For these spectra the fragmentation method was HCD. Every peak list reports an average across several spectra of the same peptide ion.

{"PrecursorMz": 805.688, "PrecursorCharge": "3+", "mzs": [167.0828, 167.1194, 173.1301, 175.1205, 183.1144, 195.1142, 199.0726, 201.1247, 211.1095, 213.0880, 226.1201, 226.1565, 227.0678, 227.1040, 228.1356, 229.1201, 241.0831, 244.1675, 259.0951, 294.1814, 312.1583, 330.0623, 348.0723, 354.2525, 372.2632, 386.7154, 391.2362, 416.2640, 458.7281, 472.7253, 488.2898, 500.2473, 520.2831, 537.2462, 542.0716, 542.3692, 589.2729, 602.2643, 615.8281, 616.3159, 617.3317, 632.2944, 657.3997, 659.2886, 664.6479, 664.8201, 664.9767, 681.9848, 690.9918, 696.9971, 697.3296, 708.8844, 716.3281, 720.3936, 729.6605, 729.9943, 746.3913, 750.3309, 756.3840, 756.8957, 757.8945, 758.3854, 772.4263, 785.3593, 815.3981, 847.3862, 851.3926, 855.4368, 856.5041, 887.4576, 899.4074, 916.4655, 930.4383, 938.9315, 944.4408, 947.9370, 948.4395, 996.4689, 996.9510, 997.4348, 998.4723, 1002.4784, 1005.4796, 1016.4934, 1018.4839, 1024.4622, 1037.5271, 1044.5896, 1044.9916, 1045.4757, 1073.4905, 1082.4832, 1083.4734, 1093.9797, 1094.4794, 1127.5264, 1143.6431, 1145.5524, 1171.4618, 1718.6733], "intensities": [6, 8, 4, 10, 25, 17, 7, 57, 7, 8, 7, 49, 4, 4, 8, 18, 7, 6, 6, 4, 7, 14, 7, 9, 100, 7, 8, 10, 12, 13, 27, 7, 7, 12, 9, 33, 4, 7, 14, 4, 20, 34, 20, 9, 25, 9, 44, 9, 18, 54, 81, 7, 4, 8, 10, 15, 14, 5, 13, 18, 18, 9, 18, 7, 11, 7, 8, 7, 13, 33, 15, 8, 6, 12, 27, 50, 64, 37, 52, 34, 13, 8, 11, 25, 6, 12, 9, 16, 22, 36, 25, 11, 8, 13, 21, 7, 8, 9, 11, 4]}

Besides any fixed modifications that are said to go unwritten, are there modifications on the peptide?
Yes; phosphorylation on S10.

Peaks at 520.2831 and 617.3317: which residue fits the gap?
The gap is 97.0486, which matches proline (P), residue mass 97.0528.

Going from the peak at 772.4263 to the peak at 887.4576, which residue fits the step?
gap=115.0313; residue=aspartate (D); residue mass=115.0269

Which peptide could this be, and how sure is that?
EVPPPPVEES(+79.97)EEEDDDGLPKK
Confidence in the match: 99%

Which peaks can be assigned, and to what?
mz,ion
201.1247,a2
211.1095,b2-H2O
229.1201,b2
294.1814,int. VPP
354.2525,y3-H2O
372.2632,y3
386.7154,y7^2
391.2362,int. VPPP
488.2898,int. PPPPV
500.2473,y9-NH3^2
520.2831,b5
542.3692,y5
617.3317,b6
657.3997,y6
729.6605,y19^3
729.9943,y19^3 isotope
772.4263,y7
887.4576,y8
899.4074,y16-H3PO4^2
947.9370,y17-H3PO4^2
948.4395,y17-H3PO4^2 isotope
996.4689,y18-H3PO4^2
996.9510,y17^2
998.4723,y9-H2O
1016.4934,y9
1044.9916,y19-H3PO4^2
1045.4757,y18^2
1093.9797,y19^2
1094.4794,y19^2 isotope
1127.5264,y10-H2O
1145.5524,y10